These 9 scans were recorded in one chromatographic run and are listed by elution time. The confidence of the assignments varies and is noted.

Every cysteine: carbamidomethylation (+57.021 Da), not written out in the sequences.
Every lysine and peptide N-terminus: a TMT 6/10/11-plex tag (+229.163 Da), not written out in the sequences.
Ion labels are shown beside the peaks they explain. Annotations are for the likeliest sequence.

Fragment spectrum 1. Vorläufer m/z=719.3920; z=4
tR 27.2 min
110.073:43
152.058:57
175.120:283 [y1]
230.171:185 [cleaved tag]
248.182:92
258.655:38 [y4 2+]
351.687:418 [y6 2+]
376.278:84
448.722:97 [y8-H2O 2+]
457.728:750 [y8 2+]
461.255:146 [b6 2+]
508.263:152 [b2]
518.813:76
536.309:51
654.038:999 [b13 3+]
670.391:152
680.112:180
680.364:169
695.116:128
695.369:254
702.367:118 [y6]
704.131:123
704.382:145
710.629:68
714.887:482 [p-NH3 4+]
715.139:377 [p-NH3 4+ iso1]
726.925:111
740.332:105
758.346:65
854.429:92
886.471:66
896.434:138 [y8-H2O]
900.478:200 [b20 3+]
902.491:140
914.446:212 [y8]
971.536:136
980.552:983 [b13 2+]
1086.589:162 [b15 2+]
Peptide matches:
#1 YDLSGRPLNIKEDPDGENARR selected as M+1 | very likely, 90%
PTMs: only the fixed ones
Share of listed intensity explained: 71%
Observed mass: 2873.539 Da (M+1 peak)

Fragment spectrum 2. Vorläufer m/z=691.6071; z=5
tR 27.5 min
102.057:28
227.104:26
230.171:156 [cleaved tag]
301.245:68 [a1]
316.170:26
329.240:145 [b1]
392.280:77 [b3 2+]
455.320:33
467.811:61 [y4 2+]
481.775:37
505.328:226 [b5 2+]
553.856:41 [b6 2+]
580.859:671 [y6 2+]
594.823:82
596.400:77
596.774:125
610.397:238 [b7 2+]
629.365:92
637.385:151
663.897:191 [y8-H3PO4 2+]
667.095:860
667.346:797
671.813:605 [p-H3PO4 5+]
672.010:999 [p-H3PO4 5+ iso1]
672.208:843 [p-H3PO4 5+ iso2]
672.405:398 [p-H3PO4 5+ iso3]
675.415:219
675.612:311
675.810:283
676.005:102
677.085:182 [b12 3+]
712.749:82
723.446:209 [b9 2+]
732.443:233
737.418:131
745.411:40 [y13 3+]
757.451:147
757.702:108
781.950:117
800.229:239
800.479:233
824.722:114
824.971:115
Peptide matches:
#1 VPKPEPIPEPKEPS(+79.97)PEKNSK selected as M+1 | likely, 80%
Observed mass: 3452.999 Da (M+1 peak)

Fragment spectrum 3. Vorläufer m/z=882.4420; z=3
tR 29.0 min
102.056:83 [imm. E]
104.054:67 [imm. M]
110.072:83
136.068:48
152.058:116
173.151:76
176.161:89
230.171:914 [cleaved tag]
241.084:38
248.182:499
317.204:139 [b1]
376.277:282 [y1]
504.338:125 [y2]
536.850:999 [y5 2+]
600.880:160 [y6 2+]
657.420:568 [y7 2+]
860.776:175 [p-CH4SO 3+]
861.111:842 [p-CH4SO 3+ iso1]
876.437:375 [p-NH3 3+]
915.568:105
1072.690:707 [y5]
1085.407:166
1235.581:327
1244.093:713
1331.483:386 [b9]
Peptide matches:
#1 SYEDDDDM(+15.99)DLQPNKQK selected as M+1 | very likely, 90%
PTMs: oxidation on M8
Share of listed intensity explained: 72%
Observed mass: 2644.304 Da (M+1 peak)

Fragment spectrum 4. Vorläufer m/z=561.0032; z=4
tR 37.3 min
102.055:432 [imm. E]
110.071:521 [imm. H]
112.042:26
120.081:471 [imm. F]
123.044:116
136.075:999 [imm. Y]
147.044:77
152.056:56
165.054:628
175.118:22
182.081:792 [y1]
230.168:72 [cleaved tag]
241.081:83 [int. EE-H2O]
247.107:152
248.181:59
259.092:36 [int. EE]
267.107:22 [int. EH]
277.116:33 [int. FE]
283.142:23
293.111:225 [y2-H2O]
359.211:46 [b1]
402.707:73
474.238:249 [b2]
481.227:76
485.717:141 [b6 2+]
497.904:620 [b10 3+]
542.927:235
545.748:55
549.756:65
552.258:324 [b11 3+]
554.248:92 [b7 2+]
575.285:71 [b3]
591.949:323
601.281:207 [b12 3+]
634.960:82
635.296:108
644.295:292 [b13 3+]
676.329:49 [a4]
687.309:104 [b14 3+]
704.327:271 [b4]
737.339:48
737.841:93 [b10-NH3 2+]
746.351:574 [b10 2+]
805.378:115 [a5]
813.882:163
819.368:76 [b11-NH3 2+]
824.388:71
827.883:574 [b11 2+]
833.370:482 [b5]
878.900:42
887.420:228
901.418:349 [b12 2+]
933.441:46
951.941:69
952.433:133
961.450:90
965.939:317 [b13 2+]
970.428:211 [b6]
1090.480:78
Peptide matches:
#1 EDTEEHHLRDYFEEY | near certain, 99%
PTMs: only the fixed ones
Share of listed intensity explained: 74%
Observed mass: 2239.984 Da

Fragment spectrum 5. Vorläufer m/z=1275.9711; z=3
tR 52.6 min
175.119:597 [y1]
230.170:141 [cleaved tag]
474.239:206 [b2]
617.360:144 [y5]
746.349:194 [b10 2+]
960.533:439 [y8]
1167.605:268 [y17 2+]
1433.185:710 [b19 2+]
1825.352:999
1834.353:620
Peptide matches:
#1 EDTEEHHLRDYFEEYGKIDTIEIITDR selected as M+1 | toss-up, 60%
Observed mass: 3824.891 Da (M+1 peak)

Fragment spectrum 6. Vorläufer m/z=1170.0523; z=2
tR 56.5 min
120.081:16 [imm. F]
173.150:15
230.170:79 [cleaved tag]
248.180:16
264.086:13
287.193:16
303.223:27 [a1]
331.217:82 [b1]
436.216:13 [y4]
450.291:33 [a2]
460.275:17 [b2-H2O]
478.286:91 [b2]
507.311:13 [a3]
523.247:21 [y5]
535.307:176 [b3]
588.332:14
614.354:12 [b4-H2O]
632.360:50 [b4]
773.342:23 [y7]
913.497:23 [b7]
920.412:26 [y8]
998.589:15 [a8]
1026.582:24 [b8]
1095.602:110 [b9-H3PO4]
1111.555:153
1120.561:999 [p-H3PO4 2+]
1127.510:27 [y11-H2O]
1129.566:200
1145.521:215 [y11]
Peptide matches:
#1 TFGPPPSLS(+79.97)PGAFSYSSSSR selected as M+1 | near certain, 99%
PTMs: phosphorylation on S9
Share of listed intensity explained: 83%
Observed mass: 2338.090 Da (M+1 peak)

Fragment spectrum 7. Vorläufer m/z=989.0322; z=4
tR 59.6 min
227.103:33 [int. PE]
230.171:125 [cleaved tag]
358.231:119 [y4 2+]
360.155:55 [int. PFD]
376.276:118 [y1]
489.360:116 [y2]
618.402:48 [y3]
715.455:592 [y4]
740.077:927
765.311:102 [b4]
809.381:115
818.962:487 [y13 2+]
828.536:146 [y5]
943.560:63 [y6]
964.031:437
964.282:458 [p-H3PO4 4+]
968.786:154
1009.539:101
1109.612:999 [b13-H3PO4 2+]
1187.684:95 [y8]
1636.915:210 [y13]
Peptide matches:
#1 EMCDVEQVLSKKT(+79.97)PPAPSPFDLPELK selected as M+1 | likely, 65%
#2 EMCDVEQVLS(+79.97)KKTPPAPSPFDLPELK selected as M+1 | long shot, 25%
The site of the modification is ambiguous.
Observed mass: 3952.100 Da (M+1 peak)

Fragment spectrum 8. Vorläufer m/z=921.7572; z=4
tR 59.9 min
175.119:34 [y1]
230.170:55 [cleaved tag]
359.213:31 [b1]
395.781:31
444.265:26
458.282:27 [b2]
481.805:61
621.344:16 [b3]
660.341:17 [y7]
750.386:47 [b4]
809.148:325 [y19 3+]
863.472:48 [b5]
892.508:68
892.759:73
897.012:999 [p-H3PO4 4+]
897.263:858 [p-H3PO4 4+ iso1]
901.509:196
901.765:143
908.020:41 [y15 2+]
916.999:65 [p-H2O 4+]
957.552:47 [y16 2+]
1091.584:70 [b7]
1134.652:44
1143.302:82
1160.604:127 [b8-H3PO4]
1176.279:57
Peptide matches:
#1 EVYELLDS(+79.97)PGKVLLQSKDQITAGNAAR selected as M+1 | very likely, 90%
PTMs: phosphorylation on S8
Share of listed intensity explained: 78%
Observed mass: 3683.000 Da (M+1 peak)

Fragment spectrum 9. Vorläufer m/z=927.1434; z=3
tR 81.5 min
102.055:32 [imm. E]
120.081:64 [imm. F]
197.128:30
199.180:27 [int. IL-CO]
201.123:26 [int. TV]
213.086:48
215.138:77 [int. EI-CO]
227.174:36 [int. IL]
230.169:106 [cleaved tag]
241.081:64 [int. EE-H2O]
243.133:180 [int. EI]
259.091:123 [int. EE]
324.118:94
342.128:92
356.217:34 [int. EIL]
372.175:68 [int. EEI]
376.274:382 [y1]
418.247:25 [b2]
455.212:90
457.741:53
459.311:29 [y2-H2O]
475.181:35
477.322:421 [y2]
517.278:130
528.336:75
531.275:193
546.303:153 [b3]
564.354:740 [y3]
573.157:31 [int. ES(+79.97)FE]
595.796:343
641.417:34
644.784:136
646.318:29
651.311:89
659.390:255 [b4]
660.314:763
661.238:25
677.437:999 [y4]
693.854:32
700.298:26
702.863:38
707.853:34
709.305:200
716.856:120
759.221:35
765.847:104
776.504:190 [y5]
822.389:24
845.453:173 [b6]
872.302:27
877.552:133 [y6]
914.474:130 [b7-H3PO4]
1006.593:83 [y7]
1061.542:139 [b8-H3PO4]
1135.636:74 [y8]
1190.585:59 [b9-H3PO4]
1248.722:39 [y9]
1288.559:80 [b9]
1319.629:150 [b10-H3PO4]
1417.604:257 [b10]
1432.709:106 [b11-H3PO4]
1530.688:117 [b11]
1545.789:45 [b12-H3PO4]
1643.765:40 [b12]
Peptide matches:
#1 TSQIGES(+79.97)FEEILEETVISTK selected as M+1 | near certain, 99%
PTMs: phosphorylation on S7
Share of listed intensity explained: 66%
Observed mass: 2778.408 Da (M+1 peak)

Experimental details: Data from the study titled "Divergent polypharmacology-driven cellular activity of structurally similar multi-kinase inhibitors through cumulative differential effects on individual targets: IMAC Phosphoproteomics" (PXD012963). Derived from Homo sapiens. Sample details: strain: NCI-H1155; material: cells; health: lung cancer cell line; dose: 1 µM; time: 3 h; extract: IMAC phosphopeptide enrichment; tmt channels: DMSO vehicle, foretinib, cabozantinib (duplicates each). Digestion: trypsin. Mass spectrometer: Q Exactive.